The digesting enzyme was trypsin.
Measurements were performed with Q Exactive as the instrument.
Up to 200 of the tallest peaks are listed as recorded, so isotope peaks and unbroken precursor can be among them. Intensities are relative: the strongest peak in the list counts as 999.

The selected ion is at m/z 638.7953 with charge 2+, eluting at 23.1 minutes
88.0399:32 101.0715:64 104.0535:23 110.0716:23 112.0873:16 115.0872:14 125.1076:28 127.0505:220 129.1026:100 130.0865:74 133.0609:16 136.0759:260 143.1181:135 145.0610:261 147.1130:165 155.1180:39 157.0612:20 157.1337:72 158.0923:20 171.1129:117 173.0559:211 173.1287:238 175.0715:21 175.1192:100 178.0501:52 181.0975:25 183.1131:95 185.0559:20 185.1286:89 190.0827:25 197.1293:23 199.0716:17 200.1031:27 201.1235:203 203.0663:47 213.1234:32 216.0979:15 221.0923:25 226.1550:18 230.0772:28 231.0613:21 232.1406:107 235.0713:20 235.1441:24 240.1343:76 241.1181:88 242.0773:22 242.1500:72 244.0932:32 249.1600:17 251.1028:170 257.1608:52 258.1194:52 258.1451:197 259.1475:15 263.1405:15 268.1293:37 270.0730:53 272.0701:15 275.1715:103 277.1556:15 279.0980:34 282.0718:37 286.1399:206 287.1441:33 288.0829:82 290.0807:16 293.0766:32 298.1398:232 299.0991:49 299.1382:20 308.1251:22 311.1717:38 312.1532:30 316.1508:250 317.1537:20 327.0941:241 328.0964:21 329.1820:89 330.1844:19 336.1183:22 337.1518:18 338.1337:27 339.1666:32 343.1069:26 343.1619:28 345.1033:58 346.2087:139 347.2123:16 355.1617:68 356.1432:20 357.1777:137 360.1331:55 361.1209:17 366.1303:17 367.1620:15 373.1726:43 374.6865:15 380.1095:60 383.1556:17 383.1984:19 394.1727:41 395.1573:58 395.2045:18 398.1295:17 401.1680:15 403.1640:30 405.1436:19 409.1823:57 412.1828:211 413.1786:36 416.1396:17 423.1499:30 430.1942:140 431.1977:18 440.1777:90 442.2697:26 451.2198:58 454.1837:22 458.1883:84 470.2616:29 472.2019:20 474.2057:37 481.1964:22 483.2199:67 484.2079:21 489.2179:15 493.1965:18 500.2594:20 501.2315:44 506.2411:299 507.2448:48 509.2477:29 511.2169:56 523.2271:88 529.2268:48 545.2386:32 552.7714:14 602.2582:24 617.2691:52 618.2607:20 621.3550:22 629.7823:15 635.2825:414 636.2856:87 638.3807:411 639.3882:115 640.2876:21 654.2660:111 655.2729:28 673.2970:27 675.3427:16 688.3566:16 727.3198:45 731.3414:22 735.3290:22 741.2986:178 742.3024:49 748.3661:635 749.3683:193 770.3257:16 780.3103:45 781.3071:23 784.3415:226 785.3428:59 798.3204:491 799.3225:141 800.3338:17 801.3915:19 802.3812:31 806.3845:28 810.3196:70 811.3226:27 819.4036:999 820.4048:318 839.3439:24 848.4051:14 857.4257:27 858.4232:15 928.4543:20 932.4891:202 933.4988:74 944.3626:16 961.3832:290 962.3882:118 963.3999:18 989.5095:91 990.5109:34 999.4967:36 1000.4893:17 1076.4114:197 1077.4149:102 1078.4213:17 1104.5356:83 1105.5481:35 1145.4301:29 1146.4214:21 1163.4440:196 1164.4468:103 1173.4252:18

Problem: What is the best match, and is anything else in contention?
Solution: GDN[Deamidated]GLALEC[Carbamidomethyl]AQK
Confidence in the match: confident, 99%

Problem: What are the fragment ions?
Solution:
88.0399 → imm D
101.0715 → imm Q
129.1026 → y1-H2O
130.0865 → y1-NH3
143.1181 → internal GL-CO
145.0610 → a2
147.1130 → y1
157.1337 → internal LA-CO
171.1129 → internal GL
173.0559 → b2
185.1286 → internal LA
200.1031 → internal AQ
203.0663 → internal DN[Deamidated]-CO
231.0613 → internal DN[Deamidated]
242.1500 → internal GLA
257.1608 → y2-H2O
258.1451 → y2-NH3
259.1475 → y2-NH3 13C
270.0730 → b3-H2O
272.0701 → internal EC[Carbamidomethyl]-H2O
275.1715 → y2
286.1399 → internal N[Deamidated]GL
287.1441 → internal N[Deamidated]GL 13C
288.0829 → b3
290.0807 → internal EC[Carbamidomethyl]
327.0941 → b4-H2O
328.0964 → b4-H2O 13C
329.1820 → y3-NH3
330.1844 → y3-NH3 13C
343.1069 → internal EC[Carbamidomethyl]A-H2O
345.1033 → b4
346.2087 → y3
347.2123 → y3 13C
357.1777 → internal N[Deamidated]GLA
360.1331 → internal C[Carbamidomethyl]AQ
361.1209 → internal EC[Carbamidomethyl]A
374.6865 → y6++
401.1680 → internal DN[Deamidated]GL
403.1640 → internal LEC[Carbamidomethyl]
430.1942 → a5
431.1977 → a5 13C
440.1777 → b5-H2O
458.1883 → b5
474.2057 → internal ALEC[Carbamidomethyl]
489.2179 → y4-NH3
501.2315 → a6
506.2411 → y4
507.2448 → y4 13C
511.2169 → b6-H2O
529.2268 → b6
552.7714 → y10++
617.2691 → y5-H2O
618.2607 → y5-NH3
635.2825 → y5
636.2856 → y5 13C
731.3414 → y6-NH3
748.3661 → y6
749.3683 → y6 13C
801.3915 → y7-H2O
802.3812 → y7-NH3
819.4036 → y7
820.4048 → y7 13C
932.4891 → y8
933.4988 → y8 13C
989.5095 → y9
990.5109 → y9 13C
1104.5356 → y10
1105.5481 → y10 13C

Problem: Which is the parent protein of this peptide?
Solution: PspA/IM30 family protein (GPY51_15470, A0A6L9JN24), residues 84 to 95.